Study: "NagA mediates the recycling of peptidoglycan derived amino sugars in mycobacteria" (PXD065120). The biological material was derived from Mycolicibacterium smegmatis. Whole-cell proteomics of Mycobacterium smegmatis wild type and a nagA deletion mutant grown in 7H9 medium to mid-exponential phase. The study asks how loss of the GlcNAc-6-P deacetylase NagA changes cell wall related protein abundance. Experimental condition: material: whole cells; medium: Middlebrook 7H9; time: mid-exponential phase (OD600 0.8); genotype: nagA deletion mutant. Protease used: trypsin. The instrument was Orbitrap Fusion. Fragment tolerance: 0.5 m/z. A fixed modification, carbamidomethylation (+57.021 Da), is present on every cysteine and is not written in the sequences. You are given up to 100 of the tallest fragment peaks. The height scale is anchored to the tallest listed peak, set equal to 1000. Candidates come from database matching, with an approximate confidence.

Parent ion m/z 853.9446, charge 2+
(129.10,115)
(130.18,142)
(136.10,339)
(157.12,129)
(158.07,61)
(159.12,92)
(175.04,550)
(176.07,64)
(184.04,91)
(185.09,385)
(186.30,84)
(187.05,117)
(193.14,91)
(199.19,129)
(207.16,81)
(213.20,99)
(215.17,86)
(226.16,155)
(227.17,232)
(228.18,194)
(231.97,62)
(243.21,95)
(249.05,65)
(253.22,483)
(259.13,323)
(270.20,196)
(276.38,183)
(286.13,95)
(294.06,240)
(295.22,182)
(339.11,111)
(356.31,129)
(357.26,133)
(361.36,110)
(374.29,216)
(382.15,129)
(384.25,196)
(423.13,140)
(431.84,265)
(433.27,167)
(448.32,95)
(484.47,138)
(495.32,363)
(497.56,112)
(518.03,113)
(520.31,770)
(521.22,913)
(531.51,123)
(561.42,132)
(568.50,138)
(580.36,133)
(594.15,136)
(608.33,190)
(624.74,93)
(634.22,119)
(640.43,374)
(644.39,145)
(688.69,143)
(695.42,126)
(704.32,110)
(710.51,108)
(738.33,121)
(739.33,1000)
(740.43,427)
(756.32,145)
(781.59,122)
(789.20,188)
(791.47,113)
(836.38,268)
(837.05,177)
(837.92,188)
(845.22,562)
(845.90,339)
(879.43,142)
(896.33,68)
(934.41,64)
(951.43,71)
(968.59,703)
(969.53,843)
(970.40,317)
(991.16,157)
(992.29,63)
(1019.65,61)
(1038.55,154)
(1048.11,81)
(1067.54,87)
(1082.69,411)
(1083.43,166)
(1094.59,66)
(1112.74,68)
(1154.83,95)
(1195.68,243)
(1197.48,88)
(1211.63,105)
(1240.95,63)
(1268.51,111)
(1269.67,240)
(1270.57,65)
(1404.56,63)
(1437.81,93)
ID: LRNQLLDDVSGGYTR
Confidence: very high, 99%
Matched intensity: 44%; Neutral mass: 1705.875 Da; Residues the ladder does not order: L1-R2, G12-Y13
Matched peaks:
y1 +R: 175.04
y2 +T: 276.38
y6: 640.43
y7 +V: 739.33
y9 +DD: 969.53
y10 +L: 1082.69
y11 +L: 1195.68
y13 +NQ: 1437.81
b2 +LR: 270.20
b3 +N: 384.25
b6 +QLL: 738.33
b8 +DD: 968.59
b9 +V: 1067.54
b10 +S: 1154.83
b11 +G: 1211.63
y1-H2O: 157.12
b2-NH3: 253.22
b4-NH3: 495.32
b5-NH3: 608.33
a3: 356.31
a4: 484.47
a6 or y13-H2O²⁺: 710.51
precursor-H2O²⁺: 845.22
precursor-NH3²⁺: 845.90
imm(Y): 136.10
y7 iso1: 740.43
y9 iso1: 970.40